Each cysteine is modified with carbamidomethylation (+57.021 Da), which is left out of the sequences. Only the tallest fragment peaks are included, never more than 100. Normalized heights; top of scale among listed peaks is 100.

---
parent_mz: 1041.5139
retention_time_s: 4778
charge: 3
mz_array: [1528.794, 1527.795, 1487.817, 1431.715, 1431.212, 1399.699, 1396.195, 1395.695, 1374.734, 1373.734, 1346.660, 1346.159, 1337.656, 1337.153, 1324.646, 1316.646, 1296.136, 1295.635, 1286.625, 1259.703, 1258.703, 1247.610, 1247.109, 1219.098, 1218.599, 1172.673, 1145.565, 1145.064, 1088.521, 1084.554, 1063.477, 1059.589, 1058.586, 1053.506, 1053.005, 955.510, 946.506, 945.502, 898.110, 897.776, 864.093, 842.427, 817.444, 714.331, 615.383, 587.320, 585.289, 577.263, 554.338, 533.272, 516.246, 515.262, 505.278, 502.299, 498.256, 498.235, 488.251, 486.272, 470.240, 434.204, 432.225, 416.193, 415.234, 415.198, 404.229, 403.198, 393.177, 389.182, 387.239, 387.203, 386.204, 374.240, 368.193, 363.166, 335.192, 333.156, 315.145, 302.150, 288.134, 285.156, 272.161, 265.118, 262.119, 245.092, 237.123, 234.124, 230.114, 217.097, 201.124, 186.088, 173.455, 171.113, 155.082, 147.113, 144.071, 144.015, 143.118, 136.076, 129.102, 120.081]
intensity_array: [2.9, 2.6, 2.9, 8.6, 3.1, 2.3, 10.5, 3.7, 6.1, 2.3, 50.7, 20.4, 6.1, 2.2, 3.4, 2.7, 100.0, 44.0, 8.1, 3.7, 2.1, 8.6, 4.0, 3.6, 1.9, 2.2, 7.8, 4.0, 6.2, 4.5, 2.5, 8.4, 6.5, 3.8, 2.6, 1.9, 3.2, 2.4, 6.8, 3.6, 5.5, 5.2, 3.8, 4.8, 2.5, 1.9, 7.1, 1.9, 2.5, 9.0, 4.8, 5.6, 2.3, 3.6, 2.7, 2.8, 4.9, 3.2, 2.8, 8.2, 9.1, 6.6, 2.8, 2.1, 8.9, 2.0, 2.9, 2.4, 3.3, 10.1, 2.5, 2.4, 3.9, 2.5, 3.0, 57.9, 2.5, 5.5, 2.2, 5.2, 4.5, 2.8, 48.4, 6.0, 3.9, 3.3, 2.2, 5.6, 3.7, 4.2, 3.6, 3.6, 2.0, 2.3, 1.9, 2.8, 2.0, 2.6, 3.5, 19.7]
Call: FNAVTPGFIATEMTDKLSDEIKESYTSK
Match probability: 0.99
Monoisotopic mass: 3121.5165 Da; Precursor mass error: +1.1 ppm; Source protein: 3-oxoacyl-[acyl-carrier-protein] reductase (SMUL_2528, A0AA86DYY8); Organism: Sulfurospirillum multivorans; Measured neutral mass: 3121.520 Da
Fragment annotation: 120.081 (immonium F), 129.102 (y1-H2O+), 136.076 (immonium Y), 143.118 (internal AV-CO), 147.113 (y1+), 155.082 (internal PG), 171.113 (internal AV), 186.088 (internal NA), 201.124 (internal VT), 234.124 (a2+), 237.123 (internal YT-CO), 245.092 (b2-NH3+), 262.119 (b2+), 265.118 (internal YT), 272.161 (internal AVT), 285.156 (internal NAV), 302.150 (internal PGF), 315.145 (b3-H2O+), 333.156 (b3+), 335.192 (y3+), 386.204 (internal NAVT), 403.198 (internal TPGF), 404.229 (a4+), 415.198 (b4-NH3+), 415.234 (internal PGFI), 432.225 (b4+), 486.272 (internal PGFIA), 498.256 (y4+), 505.278 (a5+), 515.262 (b5-H2O+), 516.246 (b5-NH3+), 533.272 (b5+), 585.289 (y5+), 587.320 (internal PGFIAT), 714.331 (y6+), 842.427 (y7+), 955.510 (y8+), 1053.005 (y18++), 1053.506 (y18++ iso1), 1084.554 (y9+), 1088.521 (y19++), 1145.064 (y20++), 1145.565 (y20++ iso1), 1218.599 (y21++), 1219.098 (y21++ iso1), 1247.109 (y22++), 1247.610 (y22++ iso1), 1295.635 (y23++), 1296.136 (y23++ iso1), 1337.153 (y24-H2O++), 1337.656 (y24-NH3++), 1346.159 (y24++), 1346.660 (y24++ iso1), 1395.695 (y25++), 1396.195 (y25++ iso1), 1399.699 (y12+), 1431.212 (y26++), 1431.715 (y26++ iso1), 1527.795 (y13+), 1528.794 (y13+ iso1)

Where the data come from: The study covers Sulfurospirillum multivorans and Sulfurospirillum cavolei NBRC 109482. Experimental condition: material: cells; extract: crude extract, short SDS gel cleanup. The peptides come from proteins digested with trypsin. The fragmentation method was HCD, and the measurements were made on Orbitrap Fusion.